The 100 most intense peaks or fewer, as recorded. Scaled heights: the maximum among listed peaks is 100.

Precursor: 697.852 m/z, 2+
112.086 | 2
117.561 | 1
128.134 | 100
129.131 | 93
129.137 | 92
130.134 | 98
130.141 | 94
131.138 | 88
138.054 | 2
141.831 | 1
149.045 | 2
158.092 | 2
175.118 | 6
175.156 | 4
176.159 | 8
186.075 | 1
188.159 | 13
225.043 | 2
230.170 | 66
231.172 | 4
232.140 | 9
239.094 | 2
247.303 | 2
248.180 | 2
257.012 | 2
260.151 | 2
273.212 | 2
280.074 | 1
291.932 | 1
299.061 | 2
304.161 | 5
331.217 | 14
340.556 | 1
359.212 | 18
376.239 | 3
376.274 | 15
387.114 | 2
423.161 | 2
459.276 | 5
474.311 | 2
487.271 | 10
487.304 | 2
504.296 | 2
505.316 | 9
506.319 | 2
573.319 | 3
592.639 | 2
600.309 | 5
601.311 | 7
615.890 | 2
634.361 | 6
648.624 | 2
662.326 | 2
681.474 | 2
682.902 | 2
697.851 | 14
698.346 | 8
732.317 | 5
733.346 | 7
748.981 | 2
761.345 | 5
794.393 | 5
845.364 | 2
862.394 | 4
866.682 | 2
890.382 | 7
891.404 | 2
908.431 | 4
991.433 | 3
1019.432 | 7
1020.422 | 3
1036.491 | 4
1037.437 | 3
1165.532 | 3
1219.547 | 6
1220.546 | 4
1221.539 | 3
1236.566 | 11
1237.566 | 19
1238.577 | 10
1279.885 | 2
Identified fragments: reporter ion 128.134, reporter ion 130.134, reporter ion 130.141, reporter ion 129.131, reporter ion 129.137, reporter ion 131.138, cleaved tag 230.170, b1 359.212, y1 376.274, a1 331.217, prec^2+ 697.851, b2 487.271, y2 505.316, prec^2+ iso1 698.346, b3 601.311, b5 890.382, a4 733.346, b6 1019.432, y3 634.361, y4 794.393, b4 761.345, a2 459.276, y6 1036.491, a5 862.394, cleaved tag iso1 231.172, y5 908.431, a6 991.433, a3 573.319, y5-NH3 891.404, y2-H2O 487.304, y2 iso1 506.319
ID: [TMT6plex]-EQNC[Carbamidomethyl]EEK[TMT6plex] [99%]
Modified residues: a TMT 6/10/11-plex tag on the N-terminus, carbamidomethylation on C4 and a TMT 6/10/11-plex tag on K7; Calculated mass: 1393.6913 Da; Bond coverage: 6 of 6; From protein: RNA-binding region-containing protein 3 (RNPC3, Q96LT9); Location: 340-346; Protein's organism: Homo sapiens; Measured neutral mass: 1393.689 Da; Residues the ladder does not order: none

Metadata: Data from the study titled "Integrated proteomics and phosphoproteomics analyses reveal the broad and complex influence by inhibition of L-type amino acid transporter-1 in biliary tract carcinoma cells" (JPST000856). Organism(s): Homo sapiens. Conditions of this sample: strain: KKU-213; material: biliary tract cancer cells; extract: whole proteome. The protease here was trypsin. Data were collected on Q Exactive.